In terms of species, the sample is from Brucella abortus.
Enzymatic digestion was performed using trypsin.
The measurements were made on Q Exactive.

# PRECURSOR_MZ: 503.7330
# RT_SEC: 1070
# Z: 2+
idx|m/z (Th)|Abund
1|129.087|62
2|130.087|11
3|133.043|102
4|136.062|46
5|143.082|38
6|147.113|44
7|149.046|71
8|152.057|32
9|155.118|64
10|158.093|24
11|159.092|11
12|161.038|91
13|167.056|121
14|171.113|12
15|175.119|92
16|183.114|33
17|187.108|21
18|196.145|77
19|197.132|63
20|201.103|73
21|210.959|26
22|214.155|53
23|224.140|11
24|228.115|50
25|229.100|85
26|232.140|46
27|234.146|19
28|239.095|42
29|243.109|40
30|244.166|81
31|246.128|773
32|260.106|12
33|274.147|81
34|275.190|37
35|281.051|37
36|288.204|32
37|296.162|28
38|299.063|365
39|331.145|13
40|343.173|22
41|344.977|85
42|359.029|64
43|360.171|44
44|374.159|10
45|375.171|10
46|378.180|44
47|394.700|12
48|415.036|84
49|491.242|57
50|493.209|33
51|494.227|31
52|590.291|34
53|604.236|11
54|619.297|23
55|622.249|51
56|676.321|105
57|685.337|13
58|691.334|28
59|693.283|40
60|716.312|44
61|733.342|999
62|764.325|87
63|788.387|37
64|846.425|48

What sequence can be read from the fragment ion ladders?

The precursor m/z of 503.7330 at charge 2+ translates to a neutral mass of 1005.451 Da.

y series from the C-terminal end, starting value H2O + H+ (19.018):
y1 175.119: +156.101 = R
y2 232.140: +57.021 = G
y4 491.242: +259.102 = a gap (could be C(+57.02) + V, or M + Q, in either order)
y5 619.297: +128.055 = Q
y6 676.321: +57.024 = G
y7 733.342: +57.021 = G
y8 846.425: +113.083 = L/I
Last y -> MH+ (whole peptide): 160.03 = C(+57.02)

So far the sequence reads C(cam)LGGQ<259.102>GR, with masses in place of the unread parts. L = Leu or Ile.

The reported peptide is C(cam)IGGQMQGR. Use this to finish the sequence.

259.102 Da is MQ, whose residues add up to 259.099.
Peptide mass: 1005.448 Da (calculated).

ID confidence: very strong, 99%
Fragment assignments: a1 (133.04), y1-NH3 (158.09), int(IG) (171.11), y1 (175.12), y2 (232.14), int(GGQ) (243.11), y4(2+) (246.13), int(QM) (260.11), b3 (331.15), y3-NH3 (343.17), y4 (491.24), y5 (619.30), y6 (676.32), y7-NH3 (716.31), y7 (733.34), y8 (846.43)